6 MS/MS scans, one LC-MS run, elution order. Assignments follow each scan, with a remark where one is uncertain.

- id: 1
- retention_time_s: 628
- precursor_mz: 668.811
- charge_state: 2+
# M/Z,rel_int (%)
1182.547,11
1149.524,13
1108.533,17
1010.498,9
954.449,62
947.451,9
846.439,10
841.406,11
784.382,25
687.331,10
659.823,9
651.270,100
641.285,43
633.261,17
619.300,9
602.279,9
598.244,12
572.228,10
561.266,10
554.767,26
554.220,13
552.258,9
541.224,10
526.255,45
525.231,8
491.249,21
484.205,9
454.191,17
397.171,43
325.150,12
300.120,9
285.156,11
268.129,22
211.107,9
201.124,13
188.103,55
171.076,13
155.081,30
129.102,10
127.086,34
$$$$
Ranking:
  TNQM(ox)NLQN(deam)GATK [65%]
Fragment matches:
129.10,y1-H2O
188.10,a2
491.25,y5
552.26,y10-H2O 2+
561.27,y10 2+
602.28,y6-NH3
619.30,y6
846.44,y8

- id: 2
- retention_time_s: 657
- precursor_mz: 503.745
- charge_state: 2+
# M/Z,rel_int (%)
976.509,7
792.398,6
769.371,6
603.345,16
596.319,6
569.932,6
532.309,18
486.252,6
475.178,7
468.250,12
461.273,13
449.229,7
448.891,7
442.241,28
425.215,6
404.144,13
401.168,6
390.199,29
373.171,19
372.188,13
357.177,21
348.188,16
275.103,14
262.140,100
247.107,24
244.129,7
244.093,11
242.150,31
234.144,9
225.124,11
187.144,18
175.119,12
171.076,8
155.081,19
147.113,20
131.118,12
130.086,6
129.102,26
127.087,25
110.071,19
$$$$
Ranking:
  EYE(-h2o)AALNSK [55%]
  E(-h2o)YEAALNSK [30%]
Fragment matches (top candidate):
129.10,y1-H2O
130.09,y1-NH3
147.11,y1
234.14,y2
275.10,b2-H2O
348.19,y3
404.14,b3
461.27,y4
475.18,b4
532.31,y5
603.35,y6

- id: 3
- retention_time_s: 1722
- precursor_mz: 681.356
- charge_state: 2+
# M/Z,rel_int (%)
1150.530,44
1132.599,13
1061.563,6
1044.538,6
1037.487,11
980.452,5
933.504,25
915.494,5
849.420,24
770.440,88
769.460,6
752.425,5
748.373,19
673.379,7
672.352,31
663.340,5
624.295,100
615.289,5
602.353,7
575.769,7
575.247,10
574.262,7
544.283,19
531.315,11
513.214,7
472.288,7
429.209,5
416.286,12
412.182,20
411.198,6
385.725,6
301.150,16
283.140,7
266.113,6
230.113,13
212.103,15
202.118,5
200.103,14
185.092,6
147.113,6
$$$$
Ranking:
  QTAQYPAAN(deam)GLVK [99%]
Elemental formula: C60H96N16O20
Protein's organism: Rattus norvegicus
Fragment matches:
147.11,y1
200.10,AQ internal
202.12,a2
212.10,b2-H2O
230.11,b2
283.14,b3-H2O
301.15,b3
385.73,y8 2+
411.20,b4-H2O
412.18,b4-NH3
416.29,y4
429.21,b4
531.32,y5
574.26,b5-H2O
575.25,b5-NH3
602.35,y6
672.35,precursor-H2O 2+
770.44,y8
933.50,y9
1044.54,y10-NH3
1061.56,y10
1132.60,y11

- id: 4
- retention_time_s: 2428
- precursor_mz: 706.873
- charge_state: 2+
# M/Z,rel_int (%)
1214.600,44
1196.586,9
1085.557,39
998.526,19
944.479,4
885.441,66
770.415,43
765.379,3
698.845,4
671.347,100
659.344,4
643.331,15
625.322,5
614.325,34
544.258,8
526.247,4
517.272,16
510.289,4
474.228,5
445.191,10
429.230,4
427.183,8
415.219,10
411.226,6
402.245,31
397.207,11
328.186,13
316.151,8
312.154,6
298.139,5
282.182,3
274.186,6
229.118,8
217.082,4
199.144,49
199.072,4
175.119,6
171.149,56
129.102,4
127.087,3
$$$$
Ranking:
  VVESLDVGPN(deam)QVR [99%]
Elemental formula: C60H101N17O22
Fragment matches:
171.15,a2
175.12,y1
199.07,ES-H2O internal
199.14,b2
217.08,ES internal
229.12,VE internal
274.19,y2
298.14,VES-H2O internal
316.15,VES internal
328.19,b3
397.21,b4-H2O
402.25,y3
415.22,b4
445.19,ESLD internal
510.29,b5-H2O
517.27,y4
614.33,y5
625.32,b6-H2O
643.33,b6
671.35,y6
770.42,y7
885.44,y8
998.53,y9
1085.56,y10
1196.59,y11-H2O
1214.60,y11

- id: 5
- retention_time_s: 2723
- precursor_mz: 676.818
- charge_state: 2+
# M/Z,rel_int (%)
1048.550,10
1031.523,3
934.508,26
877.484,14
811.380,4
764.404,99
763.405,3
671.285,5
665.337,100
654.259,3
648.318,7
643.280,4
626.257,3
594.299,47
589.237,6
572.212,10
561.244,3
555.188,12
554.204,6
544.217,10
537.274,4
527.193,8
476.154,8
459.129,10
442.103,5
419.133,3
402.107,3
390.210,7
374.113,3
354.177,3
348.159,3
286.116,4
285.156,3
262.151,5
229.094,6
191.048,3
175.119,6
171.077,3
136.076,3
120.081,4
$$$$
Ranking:
  CSNNGLVAGFQSR [90%]
Elemental formula: C55H89N19O19S
Protein's organism: Rattus norvegicus
Fragment matches:
120.08,imm(F)
175.12,y1
191.05,b2
229.09,NN internal
262.15,y2
285.16,NGL internal
286.12,NNG internal
390.21,y3
402.11,b4-NH3
419.13,b4
459.13,b5-NH3
476.15,b5
537.27,y4
561.24,a6
572.21,b6-NH3
589.24,b6
594.30,y5
665.34,y6
671.29,b7-NH3
764.40,y7
877.48,y8
934.51,y9
1031.52,y10-NH3
1048.55,y10

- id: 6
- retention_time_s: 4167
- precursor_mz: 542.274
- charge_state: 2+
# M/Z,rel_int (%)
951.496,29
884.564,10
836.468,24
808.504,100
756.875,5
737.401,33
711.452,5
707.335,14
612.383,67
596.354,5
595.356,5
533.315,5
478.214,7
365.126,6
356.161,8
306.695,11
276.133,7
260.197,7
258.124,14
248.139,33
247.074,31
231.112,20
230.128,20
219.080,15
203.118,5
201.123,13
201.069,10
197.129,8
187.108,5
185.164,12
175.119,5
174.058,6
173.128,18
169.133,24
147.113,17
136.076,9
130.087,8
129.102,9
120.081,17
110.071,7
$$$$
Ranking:
  MDVGC(cam)FIIK selected as M+1 [99%]
Elemental formula: C48H79N11O13S2
Fragment matches:
120.08,imm(F)
129.10,y1-H2O
130.09,y1-NH3
147.11,y1
219.08,a2
247.07,b2
260.20,y2
365.13,GC(cam)F internal
478.21,GC(cam)FI internal
737.40,y6
836.47,y7
951.50,y8

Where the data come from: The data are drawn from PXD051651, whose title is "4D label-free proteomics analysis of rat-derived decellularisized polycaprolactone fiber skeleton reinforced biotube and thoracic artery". Organism: Rattus norvegicus. The study profiles the proteins in two decellularized rat-derived scaffolds to judge their capacity to induce vascular regeneration as vascular grafts. It compares a decellularized polycaprolactone fiber skeleton reinforced biotube with decellularized thoracic artery using label-free proteomics. Conditions of this sample: material: decellularized polycaprolactone fiber reinforced biotube. Protein digestion was performed with trypsin. Mass spectrometer: Orbitrap Fusion. Fragmentation method: HCD.